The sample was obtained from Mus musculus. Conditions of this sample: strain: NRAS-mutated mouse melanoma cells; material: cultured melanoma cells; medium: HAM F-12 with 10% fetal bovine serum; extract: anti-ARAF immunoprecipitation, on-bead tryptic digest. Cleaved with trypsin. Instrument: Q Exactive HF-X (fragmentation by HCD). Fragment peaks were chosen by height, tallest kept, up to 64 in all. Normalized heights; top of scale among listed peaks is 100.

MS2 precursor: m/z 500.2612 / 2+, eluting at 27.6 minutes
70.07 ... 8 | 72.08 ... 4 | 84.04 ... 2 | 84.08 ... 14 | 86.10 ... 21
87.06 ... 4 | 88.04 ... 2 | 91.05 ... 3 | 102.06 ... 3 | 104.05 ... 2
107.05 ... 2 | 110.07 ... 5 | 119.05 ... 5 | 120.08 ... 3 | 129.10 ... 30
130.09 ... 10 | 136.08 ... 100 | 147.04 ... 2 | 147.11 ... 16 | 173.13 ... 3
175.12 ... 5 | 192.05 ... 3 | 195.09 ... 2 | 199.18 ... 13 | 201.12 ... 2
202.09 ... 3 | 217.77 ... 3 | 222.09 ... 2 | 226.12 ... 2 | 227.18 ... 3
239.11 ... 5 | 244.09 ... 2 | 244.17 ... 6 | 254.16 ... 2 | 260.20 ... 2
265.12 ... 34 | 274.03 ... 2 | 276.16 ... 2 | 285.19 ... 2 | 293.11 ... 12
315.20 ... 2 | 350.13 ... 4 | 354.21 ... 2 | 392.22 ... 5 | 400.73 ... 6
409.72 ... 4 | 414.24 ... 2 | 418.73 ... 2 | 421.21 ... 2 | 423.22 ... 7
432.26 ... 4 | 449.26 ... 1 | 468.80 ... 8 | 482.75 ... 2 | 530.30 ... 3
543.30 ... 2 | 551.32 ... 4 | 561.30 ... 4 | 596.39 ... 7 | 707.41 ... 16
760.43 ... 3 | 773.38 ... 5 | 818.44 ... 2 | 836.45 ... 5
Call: YEGVKFEK [0.99]
Molecular formula: C47H70N10O14
Calculated mass: 998.5073 Da
Intensity explained: 63%
Cleavages seen: 7 of 7
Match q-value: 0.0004
Species: Mus musculus
Observed mass: 998.508 Da
Order not fixed by the main ion series: none
Peak assignments:
70.07 ... 8 [n/a] | 72.08 ... 4 [imm. V] | 84.04 ... 2 [imm. E-H2O] | 84.08 ... 14 [imm. K-NH3] | 86.10 ... 21 [n/a]
87.06 ... 4 [n/a] | 88.04 ... 2 [n/a] | 91.05 ... 3 [n/a] | 102.06 ... 3 [imm. E] | 104.05 ... 2 [n/a]
107.05 ... 2 [n/a] | 110.07 ... 5 [n/a] | 119.05 ... 5 [n/a] | 120.08 ... 3 [imm. F] | 129.10 ... 30 [y1-H2O]
130.09 ... 10 [y1-NH3] | 136.08 ... 100 [imm. Y] | 147.04 ... 2 [n/a] | 147.11 ... 16 [y1] | 173.13 ... 3 [n/a]
175.12 ... 5 [n/a] | 192.05 ... 3 [n/a] | 195.09 ... 2 [n/a] | 199.18 ... 13 [n/a] | 201.12 ... 2 [n/a]
202.09 ... 3 [n/a] | 217.77 ... 3 [n/a] | 222.09 ... 2 [n/a] | 226.12 ... 2 [n/a] | 227.18 ... 3 [n/a]
239.11 ... 5 [n/a] | 244.09 ... 2 [n/a] | 244.17 ... 6 [n/a] | 254.16 ... 2 [n/a] | 260.20 ... 2 [n/a]
265.12 ... 34 [a2] | 274.03 ... 2 [n/a] | 276.16 ... 2 [y2] | 285.19 ... 2 [internal GVK] | 293.11 ... 12 [b2]
315.20 ... 2 [n/a] | 350.13 ... 4 [b3] | 354.21 ... 2 [y6++] | 392.22 ... 5 [n/a] | 400.73 ... 6 [n/a]
409.72 ... 4 [y7-H2O++] | 414.24 ... 2 [n/a] | 418.73 ... 2 [y7++] | 421.21 ... 2 [n/a] | 423.22 ... 7 [y3]
432.26 ... 4 [internal GVKF] | 449.26 ... 1 [n/a] | 468.80 ... 8 [n/a] | 482.75 ... 2 [n/a] | 530.30 ... 3 [n/a]
543.30 ... 2 [n/a] | 551.32 ... 4 [y4] | 561.30 ... 4 [n/a] | 596.39 ... 7 [n/a] | 707.41 ... 16 [y6]
760.43 ... 3 [n/a] | 773.38 ... 5 [n/a] | 818.44 ... 2 [y7-H2O] | 836.45 ... 5 [y7]